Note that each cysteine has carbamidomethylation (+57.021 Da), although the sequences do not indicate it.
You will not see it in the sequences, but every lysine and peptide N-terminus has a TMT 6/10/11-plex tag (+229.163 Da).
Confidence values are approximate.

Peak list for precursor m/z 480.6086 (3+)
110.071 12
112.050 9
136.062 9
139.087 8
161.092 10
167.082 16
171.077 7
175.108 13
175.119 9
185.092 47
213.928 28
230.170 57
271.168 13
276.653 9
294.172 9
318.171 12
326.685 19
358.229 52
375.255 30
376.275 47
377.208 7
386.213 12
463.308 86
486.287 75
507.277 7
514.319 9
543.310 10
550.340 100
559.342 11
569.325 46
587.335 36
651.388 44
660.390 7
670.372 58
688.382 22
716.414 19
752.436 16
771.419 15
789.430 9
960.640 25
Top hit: QQTTTTSSK (prob. 99%)
Molecular formula: C54[13C]8H108N14[15N]2O22
Theoretical neutral mass: 1438.8033 Da
Error: +0.5 ppm
Bond coverage: 8 of 8
Cleavage: one end was not made by the enzyme
Stretches of unproven order: none
Labelled peaks:
230.170	intact tag
358.229	b_1+
376.275	y_1+
463.308	y_2+
486.287	b_2+
550.340	y_3+
559.342	a_3+
569.325	b_3-H2O+
587.335	b_3+
651.388	y_4+
660.390	a_4+
670.372	b_4-H2O+
688.382	b_4+
752.436	y_5+
771.419	b_5-H2O+
789.430	b_5+

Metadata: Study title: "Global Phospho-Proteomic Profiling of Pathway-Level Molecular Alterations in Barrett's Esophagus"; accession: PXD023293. This one is from Homo sapiens. The sample: material: esophageal biopsy; multiplexed: Barrett's esophagus, paired adjacent normal and non-Barrett's control biopsies. The sample was digested using trypsin. Note that the instrument was Q Exactive HF-X. Note that fragments of known charge are reported as if singly charged.